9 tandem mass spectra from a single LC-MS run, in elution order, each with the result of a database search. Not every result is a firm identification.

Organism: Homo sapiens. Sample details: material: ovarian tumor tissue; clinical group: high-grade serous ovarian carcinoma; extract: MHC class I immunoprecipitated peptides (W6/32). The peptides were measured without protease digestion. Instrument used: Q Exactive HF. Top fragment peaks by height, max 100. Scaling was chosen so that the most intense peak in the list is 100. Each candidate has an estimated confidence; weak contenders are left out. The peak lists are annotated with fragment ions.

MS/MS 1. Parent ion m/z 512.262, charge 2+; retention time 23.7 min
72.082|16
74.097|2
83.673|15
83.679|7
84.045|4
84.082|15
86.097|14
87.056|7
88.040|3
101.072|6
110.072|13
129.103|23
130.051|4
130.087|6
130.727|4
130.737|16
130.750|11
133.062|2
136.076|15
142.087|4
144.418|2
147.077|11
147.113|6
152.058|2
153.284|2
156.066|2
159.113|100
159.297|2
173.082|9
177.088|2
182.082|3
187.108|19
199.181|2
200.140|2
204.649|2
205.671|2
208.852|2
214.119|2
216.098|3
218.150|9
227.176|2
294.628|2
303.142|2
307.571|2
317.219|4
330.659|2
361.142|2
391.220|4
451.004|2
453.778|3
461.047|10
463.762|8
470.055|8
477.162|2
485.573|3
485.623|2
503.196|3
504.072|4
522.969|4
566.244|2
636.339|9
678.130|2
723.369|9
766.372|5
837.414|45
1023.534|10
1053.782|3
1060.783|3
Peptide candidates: unassigned

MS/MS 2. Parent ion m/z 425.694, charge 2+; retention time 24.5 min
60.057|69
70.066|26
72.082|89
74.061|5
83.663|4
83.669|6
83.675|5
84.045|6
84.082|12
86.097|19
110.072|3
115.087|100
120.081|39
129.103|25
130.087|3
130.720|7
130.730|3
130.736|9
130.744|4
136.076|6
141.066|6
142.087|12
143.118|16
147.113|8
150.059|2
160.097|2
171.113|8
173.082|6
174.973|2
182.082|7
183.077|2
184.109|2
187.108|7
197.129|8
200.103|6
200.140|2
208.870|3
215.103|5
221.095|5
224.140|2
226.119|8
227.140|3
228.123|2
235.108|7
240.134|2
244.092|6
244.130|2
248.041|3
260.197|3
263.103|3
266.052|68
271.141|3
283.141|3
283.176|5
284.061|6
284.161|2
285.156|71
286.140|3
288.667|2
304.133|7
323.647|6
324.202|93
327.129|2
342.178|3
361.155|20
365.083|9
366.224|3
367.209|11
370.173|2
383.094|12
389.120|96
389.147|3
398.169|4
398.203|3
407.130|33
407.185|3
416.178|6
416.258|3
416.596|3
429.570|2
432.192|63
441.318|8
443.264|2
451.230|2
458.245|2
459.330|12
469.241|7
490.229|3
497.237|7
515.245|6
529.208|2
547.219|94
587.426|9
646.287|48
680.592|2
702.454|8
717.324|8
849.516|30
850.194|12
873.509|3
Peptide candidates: none found

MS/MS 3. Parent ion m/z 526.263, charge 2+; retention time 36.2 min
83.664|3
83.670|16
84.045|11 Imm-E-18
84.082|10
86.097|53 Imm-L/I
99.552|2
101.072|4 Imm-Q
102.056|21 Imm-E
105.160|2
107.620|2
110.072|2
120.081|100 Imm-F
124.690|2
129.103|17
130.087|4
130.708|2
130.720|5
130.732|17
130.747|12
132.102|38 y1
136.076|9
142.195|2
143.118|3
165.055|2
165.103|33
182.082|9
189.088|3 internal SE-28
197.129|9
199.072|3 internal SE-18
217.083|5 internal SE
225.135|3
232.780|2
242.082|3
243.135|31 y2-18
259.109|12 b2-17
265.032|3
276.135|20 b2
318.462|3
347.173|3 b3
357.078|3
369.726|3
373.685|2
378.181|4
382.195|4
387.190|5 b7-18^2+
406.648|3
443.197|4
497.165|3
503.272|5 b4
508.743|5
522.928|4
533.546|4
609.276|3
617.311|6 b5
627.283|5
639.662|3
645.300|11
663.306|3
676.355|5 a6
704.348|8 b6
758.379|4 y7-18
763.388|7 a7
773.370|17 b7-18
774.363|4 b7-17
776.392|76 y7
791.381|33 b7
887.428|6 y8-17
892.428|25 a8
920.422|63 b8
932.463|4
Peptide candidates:
* FQARNSSEL, firm, 98%

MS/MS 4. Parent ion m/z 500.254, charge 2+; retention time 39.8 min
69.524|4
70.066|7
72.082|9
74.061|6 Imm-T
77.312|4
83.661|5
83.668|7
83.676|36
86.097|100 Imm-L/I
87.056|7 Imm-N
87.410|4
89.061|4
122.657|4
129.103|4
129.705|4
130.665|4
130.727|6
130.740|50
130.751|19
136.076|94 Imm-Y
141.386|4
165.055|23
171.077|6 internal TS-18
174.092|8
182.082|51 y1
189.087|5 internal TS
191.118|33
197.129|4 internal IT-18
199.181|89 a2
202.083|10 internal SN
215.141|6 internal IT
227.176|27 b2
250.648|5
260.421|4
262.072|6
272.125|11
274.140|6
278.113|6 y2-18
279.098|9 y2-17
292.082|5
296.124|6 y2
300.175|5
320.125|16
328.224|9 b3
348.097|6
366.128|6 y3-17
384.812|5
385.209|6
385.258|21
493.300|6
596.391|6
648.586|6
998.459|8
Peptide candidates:
* IITSTTSNY, fair, 70%

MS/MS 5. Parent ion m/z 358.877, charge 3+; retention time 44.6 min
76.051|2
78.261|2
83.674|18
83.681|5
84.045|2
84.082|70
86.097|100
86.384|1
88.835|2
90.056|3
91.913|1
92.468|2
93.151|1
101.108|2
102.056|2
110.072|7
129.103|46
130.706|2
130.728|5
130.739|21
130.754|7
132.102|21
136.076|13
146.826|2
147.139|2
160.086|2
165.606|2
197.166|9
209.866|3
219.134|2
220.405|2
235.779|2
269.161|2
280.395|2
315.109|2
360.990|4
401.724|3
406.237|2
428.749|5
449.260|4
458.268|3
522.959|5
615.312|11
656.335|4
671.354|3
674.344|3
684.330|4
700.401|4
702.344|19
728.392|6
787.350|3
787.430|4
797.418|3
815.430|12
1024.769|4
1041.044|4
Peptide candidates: no peptide assigned

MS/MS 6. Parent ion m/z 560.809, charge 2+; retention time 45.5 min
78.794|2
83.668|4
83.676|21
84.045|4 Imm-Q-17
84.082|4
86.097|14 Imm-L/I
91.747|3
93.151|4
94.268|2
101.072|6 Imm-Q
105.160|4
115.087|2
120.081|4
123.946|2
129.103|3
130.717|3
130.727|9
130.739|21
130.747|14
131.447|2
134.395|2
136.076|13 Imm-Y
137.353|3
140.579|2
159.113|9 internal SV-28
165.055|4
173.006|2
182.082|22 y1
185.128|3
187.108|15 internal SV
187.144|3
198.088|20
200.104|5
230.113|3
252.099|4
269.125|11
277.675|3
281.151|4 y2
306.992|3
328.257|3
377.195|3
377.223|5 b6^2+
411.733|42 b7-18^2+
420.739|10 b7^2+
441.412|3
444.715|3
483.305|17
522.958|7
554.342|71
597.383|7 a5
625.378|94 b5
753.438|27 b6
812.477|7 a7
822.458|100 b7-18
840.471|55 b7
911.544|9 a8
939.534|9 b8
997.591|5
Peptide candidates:
* LRNQLQSVY, fair, 75%

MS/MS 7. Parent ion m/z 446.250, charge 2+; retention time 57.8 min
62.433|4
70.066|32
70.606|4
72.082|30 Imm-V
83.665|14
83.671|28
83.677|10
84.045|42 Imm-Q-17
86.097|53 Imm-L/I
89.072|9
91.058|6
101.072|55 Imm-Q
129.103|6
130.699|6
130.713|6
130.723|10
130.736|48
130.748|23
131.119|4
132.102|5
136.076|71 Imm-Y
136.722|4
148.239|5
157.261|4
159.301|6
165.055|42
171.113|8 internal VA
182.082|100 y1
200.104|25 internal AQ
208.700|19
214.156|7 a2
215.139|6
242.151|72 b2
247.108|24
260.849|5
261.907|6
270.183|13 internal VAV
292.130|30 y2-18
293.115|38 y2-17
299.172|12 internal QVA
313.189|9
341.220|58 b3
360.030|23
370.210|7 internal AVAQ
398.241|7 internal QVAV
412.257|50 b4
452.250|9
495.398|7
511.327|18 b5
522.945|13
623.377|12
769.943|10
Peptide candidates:
* IQVAVAQY, good, 85%

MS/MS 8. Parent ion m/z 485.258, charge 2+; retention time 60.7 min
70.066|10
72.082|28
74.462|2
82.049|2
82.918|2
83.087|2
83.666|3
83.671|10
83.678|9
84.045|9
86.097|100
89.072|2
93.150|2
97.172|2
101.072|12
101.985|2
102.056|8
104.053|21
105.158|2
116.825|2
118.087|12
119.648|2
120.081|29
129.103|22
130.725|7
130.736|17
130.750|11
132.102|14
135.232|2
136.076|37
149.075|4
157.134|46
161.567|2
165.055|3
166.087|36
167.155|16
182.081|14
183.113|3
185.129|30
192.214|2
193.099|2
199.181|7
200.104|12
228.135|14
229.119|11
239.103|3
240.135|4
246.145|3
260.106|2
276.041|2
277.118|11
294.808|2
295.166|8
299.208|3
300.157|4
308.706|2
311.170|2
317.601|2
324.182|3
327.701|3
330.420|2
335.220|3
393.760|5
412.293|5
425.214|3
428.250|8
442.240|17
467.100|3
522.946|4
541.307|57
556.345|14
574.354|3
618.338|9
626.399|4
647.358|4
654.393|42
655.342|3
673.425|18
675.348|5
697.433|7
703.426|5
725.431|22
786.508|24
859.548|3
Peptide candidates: none found

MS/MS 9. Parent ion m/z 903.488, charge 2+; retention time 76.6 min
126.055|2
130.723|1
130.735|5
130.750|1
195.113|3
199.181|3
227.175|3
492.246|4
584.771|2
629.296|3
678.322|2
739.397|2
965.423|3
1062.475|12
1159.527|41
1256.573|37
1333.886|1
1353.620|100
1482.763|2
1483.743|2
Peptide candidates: no reliable match